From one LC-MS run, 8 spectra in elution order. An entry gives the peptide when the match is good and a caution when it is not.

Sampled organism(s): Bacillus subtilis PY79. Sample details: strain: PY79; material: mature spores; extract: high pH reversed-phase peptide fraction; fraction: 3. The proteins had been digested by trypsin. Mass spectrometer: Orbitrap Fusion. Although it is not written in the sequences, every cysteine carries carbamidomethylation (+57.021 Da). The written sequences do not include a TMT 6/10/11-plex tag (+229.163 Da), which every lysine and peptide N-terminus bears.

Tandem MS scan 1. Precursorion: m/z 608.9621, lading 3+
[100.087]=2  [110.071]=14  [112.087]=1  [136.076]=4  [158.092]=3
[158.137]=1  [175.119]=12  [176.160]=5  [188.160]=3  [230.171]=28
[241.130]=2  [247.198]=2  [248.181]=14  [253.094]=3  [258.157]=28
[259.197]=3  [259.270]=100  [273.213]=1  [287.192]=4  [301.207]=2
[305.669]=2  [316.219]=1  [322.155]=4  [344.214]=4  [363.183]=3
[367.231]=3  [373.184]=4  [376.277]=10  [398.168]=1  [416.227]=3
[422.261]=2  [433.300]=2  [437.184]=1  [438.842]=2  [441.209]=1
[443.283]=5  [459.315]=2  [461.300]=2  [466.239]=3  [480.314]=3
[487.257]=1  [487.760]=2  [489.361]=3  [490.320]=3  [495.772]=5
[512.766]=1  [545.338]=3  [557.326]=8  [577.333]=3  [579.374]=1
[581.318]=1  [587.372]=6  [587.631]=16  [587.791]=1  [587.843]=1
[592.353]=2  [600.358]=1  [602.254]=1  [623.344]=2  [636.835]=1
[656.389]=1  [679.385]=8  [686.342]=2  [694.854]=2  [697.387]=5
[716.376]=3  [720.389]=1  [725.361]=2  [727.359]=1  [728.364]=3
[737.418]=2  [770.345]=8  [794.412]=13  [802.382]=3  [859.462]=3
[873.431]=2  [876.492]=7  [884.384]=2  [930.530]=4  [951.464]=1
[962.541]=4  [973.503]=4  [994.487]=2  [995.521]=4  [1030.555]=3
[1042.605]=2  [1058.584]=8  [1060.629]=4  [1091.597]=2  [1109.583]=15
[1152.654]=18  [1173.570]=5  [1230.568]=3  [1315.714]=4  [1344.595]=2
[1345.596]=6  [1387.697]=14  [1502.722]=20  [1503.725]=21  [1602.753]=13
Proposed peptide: NVNYRNPANDDM(ox)R selected as M+1
Probability: 99%
Formula: C71[13C]4H119N24[15N]O26S
Calculated monoisotopic mass: 1822.8583 Da
Bond coverage: 10 of 12
Observed mass: 1823.864 Da (M+1 peak)
Annotated peaks: 258.157: y(2)-CH4SO | 230.171: cleaved tag | 1503.725: b(11) isotope | 1502.722: b(11) | 1387.697: b(10) | 175.119: y(1) | 557.326: b(3) | 770.345: y(7)-CH4SO | 876.492: b(5) | 443.283: b(2) | 495.772: b(6)++ | 973.503: b(6)-NH3 | 344.214: b(1) | 322.155: y(2) | 373.184: y(3)-CH4SO | 136.076: Y immonium | 859.462: b(5)-NH3 | 158.092: y(1)-NH3 | 884.384: y(8)-CH4SO | 487.760: b(6)-NH3++ isotope | 316.219: a(1) | 720.389: b(4) | 112.087: R-NH3 immonium | 487.257: b(6)-NH3++ | 602.254: y(5)-CH4SO | 437.184: y(3) | 636.835: b(9)++

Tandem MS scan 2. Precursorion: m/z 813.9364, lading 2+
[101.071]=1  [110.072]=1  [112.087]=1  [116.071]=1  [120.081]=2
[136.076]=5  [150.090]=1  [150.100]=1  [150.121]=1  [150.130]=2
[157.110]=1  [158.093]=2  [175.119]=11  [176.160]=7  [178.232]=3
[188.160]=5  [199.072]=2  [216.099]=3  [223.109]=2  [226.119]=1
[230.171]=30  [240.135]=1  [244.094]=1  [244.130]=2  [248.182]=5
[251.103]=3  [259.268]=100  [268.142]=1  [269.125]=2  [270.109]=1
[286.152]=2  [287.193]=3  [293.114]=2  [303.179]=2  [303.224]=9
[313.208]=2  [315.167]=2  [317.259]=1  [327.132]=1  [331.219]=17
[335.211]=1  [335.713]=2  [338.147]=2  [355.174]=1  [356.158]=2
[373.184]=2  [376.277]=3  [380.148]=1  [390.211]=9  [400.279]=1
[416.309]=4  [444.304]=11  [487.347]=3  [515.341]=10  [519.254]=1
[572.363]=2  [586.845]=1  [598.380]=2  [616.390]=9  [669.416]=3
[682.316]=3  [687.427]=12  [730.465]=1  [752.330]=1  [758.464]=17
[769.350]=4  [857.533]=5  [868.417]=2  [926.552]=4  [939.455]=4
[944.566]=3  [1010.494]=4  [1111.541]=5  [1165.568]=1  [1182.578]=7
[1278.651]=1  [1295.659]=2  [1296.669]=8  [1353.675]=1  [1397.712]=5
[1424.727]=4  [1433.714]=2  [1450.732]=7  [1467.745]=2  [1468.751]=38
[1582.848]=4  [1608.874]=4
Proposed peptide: TLATAAVSYESQR selected as M+1
Probability: 99%
Formula: C67[13C]4H117N18[15N]O24
Calculated monoisotopic mass: 1624.8623 Da
Bond coverage: 12 of 12
Observed mass: 1625.858 Da (M+1 peak)
Annotated peaks: 230.171: cleaved tag | 758.464: b(6) | 331.219: b(1) | 687.427: b(5) | 444.304: b(2) | 175.119: y(1) | 515.341: b(3) | 303.224: a(1) | 390.211: y(3) | 616.390: b(4) | 1296.669: y(12) isotope | 1182.578: y(11) | 1111.541: y(10) | 857.533: b(7) | 136.076: Y immonium | 926.552: b(8)-H2O | 769.350: y(6) | 939.455: y(8) | 1010.494: y(9) | 416.309: a(2) | 669.416: b(5)-H2O | 682.316: y(5) | 944.566: b(8) | 487.347: a(3) | 868.417: y(7) | 158.093: y(1)-NH3 | 598.380: b(4)-H2O | 286.152: y(2)-NH3 | 303.179: y(2) | 373.184: y(3)-NH3 | 1295.659: y(12) | 315.167: int. ATAA | 244.130: int. ATA | 380.148: int. SYE | 226.119: int. ATA-H2O | 752.330: y(6)-NH3 | 730.465: a(6) | 519.254: y(4) | 101.071: Q immonium | 112.087: R-NH3 immonium | 157.110: y(1)-H2O

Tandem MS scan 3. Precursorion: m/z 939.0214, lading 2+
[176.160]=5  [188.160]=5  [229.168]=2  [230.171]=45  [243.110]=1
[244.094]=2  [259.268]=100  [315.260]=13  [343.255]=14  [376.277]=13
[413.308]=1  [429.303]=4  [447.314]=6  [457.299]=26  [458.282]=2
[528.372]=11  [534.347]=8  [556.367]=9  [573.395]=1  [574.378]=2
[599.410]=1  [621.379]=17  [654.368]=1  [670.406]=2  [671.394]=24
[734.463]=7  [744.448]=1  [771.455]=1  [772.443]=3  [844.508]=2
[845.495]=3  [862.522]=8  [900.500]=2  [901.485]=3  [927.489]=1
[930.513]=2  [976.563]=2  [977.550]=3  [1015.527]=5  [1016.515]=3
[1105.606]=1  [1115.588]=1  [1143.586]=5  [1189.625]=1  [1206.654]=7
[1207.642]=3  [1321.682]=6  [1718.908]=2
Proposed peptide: INVN(deam)TENQISSAK
Probability: 98%
Formula: C74[13C]8H139N19[15N]2O28
Calculated monoisotopic mass: 1876.0308 Da
Mass error: -1.3 ppm
Bond coverage: 12 of 12
Observed mass: 1876.028 Da
Annotated peaks: 230.171: cleaved tag | 457.299: b(2) | 671.394: b(4) | 621.379: y(4) | 343.255: b(1) | 376.277: y(1) | 315.260: a(1) | 528.372: a(3) | 556.367: b(3) | 862.522: y(6) | 534.347: y(3) | 1206.654: y(9) | 734.463: y(5) | 1321.682: y(10) | 447.314: y(2) | 1015.527: b(7) | 1143.586: b(8) | 429.303: a(2) | 901.485: b(6) | 845.495: y(6)-NH3 | 772.443: b(5) | 976.563: y(7) | 844.508: y(6)-H2O | 930.513: parent-NH3++ | 244.094: int. EN | 1115.588: a(8) | 1189.625: y(9)-NH3 | 654.368: b(4)-NH3 | 1105.606: y(8) | 243.110: int. NQ | 744.448: a(5)

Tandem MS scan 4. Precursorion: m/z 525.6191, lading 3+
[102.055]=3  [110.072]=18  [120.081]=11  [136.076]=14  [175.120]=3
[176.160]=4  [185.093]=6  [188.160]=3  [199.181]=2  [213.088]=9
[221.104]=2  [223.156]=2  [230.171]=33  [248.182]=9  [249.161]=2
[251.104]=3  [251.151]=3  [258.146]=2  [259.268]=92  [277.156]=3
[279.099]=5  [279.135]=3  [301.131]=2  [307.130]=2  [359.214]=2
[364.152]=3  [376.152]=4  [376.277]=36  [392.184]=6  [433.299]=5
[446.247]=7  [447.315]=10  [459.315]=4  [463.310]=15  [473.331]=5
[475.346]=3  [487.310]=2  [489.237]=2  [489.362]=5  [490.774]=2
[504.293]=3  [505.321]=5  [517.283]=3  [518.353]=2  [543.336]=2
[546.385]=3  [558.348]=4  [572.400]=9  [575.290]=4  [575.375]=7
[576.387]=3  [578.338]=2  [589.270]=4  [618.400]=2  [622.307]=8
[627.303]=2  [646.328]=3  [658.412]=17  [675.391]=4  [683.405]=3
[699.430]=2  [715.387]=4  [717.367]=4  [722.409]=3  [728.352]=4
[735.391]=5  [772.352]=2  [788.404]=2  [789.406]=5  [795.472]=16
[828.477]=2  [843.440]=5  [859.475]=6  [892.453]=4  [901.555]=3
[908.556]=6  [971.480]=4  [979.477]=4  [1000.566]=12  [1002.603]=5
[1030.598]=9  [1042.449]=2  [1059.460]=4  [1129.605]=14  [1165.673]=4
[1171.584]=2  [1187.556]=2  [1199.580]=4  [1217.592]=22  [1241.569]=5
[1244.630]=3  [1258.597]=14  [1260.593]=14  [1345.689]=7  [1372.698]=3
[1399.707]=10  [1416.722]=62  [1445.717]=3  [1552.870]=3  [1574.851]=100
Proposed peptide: unidentified
Observed mass: 1573.835 Da

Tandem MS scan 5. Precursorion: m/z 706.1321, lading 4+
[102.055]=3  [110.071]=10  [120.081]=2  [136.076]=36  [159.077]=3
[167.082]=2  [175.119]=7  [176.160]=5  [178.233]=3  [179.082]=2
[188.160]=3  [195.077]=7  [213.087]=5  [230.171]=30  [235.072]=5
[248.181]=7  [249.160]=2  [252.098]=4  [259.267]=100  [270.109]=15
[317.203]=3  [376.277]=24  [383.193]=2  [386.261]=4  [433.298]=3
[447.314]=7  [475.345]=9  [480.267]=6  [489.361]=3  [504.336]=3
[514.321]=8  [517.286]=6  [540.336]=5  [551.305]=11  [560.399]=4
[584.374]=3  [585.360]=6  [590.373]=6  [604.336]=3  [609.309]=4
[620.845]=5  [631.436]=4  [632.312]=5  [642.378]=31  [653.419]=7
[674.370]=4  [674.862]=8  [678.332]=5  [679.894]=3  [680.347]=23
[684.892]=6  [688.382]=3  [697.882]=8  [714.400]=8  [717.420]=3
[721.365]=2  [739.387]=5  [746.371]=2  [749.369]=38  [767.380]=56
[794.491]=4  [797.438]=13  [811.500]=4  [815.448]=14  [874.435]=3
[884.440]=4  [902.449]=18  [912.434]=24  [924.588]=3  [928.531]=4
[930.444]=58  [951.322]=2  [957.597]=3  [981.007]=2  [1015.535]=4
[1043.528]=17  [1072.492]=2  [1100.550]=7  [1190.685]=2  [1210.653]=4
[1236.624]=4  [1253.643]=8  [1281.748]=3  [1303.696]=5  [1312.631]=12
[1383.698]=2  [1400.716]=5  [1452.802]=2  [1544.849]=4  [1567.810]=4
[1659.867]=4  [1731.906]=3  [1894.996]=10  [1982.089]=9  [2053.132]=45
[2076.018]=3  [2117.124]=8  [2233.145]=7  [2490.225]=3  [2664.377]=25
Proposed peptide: GVQAETIYANGEPAHEILNHAK selected as M+1
Probability: 65%
Alternative assignments: GVQAETIYAN(deam)GEPAHEILNHAK 35%
Observed mass: 2820.499 Da (M+1 peak)
Annotated peaks, taking the likeliest candidate: 136.076: Y immonium | 230.171: cleaved tag | 376.277: y(1) | 815.448: b(6) | 797.438: b(6)-H2O | 110.071: H immonium | 714.400: b(5) | 514.321: b(3) | 447.314: y(2) | 585.360: b(4) | 884.440: b(15)++ | 1544.849: y(12) | 811.500: y(5) | 386.261: b(2) | 928.531: b(7) | 679.894: y(10)++ | 102.055: E immonium | 924.588: y(6) | 584.374: y(3) | 1190.685: y(8)

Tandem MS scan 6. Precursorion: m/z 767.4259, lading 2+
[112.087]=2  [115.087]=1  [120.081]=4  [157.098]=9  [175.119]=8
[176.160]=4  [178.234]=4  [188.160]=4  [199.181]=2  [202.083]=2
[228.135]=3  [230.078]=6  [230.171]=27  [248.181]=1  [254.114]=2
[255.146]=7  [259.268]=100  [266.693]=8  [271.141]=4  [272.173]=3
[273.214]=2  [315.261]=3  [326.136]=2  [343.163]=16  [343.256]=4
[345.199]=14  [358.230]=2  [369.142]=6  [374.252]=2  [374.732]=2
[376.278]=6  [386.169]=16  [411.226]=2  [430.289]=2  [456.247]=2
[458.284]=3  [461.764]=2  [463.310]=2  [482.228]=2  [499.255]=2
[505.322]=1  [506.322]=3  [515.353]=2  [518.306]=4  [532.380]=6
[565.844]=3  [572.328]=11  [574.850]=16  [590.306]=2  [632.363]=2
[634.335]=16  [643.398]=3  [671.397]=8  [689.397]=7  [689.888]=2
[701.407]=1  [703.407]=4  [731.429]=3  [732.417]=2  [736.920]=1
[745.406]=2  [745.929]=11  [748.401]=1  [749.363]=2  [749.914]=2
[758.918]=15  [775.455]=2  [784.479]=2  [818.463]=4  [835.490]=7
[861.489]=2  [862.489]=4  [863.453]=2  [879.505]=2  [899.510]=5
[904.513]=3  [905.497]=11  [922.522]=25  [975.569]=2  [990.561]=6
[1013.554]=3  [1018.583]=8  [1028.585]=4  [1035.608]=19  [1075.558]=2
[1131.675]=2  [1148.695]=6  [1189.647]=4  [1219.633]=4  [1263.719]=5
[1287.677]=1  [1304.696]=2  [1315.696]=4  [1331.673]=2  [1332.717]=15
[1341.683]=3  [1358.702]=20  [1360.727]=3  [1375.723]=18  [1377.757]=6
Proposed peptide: DINVIN(deam)GGFTPR selected as M+1
Probability: 85%
Formula: C65[13C]4H110N17[15N]O21
Calculated monoisotopic mass: 1531.8197 Da
Bond coverage: 9 of 11
Observed mass: 1532.837 Da (M+1 peak)
Annotated peaks: 230.171: cleaved tag | 634.335: y(6) | 345.199: b(1) | 572.328: b(3) | 175.119: y(1) | 671.397: b(4) | 255.146: y(2)-NH3 | 899.510: b(6) | 120.081: F immonium | 643.398: a(4) | 1341.683: b(11)-NH3 | 272.173: y(2) | 1013.554: b(8) | 458.284: b(2) | 430.289: a(2) | 1075.558: y(10) | 784.479: b(5) | 749.363: y(7) | 112.087: R-NH3 immonium

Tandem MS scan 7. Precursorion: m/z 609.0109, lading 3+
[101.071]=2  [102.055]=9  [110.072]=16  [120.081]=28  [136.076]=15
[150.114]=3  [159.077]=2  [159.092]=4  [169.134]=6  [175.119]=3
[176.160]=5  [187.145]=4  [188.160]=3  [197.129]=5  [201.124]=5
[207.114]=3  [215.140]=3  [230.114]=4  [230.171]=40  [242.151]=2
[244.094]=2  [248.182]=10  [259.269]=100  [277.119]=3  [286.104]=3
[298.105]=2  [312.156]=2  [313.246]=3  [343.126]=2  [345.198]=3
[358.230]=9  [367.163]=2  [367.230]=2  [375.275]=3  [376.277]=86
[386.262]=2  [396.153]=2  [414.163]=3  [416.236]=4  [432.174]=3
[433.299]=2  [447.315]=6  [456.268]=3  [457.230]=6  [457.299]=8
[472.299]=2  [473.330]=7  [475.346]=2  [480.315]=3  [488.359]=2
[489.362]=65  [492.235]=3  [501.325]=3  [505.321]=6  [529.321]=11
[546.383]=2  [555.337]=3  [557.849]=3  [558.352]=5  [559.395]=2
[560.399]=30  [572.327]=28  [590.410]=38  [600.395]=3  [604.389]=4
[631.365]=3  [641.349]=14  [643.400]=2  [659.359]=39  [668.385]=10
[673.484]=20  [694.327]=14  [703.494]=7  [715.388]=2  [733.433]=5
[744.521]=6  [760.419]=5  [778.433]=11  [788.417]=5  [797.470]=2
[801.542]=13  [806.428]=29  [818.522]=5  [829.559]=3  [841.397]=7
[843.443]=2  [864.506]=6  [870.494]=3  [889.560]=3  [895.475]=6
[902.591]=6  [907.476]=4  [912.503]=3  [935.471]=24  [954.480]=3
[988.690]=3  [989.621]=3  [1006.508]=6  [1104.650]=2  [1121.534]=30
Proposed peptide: QVDSFEADLTIK selected as M+1
Probability: 99%
Formula: C76[13C]8H136N16[15N]2O26
Calculated monoisotopic mass: 1823.0082 Da
Bond coverage: 11 of 11
Observed mass: 1824.011 Da (M+1 peak)
Annotated peaks: 376.277: y(1) | 489.362: y(2) | 230.171: cleaved tag | 659.359: b(4) | 590.410: y(3) | 1121.534: b(8) | 806.428: b(5) | 120.081: F immonium | 572.327: b(3) | 935.471: b(6) | 641.349: b(4)-H2O | 778.433: a(5) | 358.230: b(1) | 102.055: E immonium | 457.299: b(2) | 703.494: y(4) | 1006.508: b(7) | 788.417: b(5)-H2O | 197.129: int. LT-H2O | 818.522: y(5) | 907.476: a(6) | 187.145: int. LT-CO | 277.119: int. FE | 215.140: int. LT | 631.365: a(4) | 889.560: y(6) | 101.071: Q immonium

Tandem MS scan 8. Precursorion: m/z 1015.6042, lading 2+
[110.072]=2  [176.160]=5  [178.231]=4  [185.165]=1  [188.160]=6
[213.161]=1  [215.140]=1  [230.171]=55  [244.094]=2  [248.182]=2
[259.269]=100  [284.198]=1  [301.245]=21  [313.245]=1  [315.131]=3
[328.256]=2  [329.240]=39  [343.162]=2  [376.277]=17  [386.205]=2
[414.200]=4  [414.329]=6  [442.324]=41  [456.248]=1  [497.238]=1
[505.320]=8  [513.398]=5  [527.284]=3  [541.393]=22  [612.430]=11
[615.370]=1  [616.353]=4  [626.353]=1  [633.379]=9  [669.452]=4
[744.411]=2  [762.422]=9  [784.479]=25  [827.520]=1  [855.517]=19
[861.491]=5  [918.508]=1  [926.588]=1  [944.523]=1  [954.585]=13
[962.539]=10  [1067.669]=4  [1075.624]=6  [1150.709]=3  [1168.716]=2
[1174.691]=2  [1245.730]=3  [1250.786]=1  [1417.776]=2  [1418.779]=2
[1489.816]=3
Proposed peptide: VLVAGDAVITVEQEK selected as M+1
Probability: 99%
Formula: C85[13C]8H159N19[15N]2O28
Calculated monoisotopic mass: 2028.1873 Da
Bond coverage: 14 of 14
Observed mass: 2029.194 Da (M+1 peak)
Annotated peaks: 230.171: cleaved tag | 442.324: b(2) | 329.240: b(1) | 784.479: b(6) | 541.393: b(3) | 301.245: a(1) | 855.517: b(7) | 376.277: y(1) | 954.585: b(8) | 612.430: b(4) | 962.539: y(6) | 762.422: y(4) | 633.379: y(3) | 505.320: y(2) | 1075.624: y(7) | 414.329: a(2) | 861.491: y(5) | 513.398: a(3) | 1067.669: b(9) | 669.452: b(5) | 616.353: y(3)-NH3 | 1150.709: b(10)-H2O | 315.131: int. AGDA | 1245.730: y(9) | 244.094: int. AGD | 744.411: y(4)-H2O | 1168.716: b(10) | 343.162: int. VAGD | 1174.691: y(8) | 1418.779: y(11) isotope | 1417.776: y(11) | 926.588: a(8) | 615.370: y(3)-H2O | 827.520: a(7) | 185.165: int. LV-CO | 284.198: int. LVA | 944.523: y(6)-H2O | 213.161: int. LV | 215.140: int. IT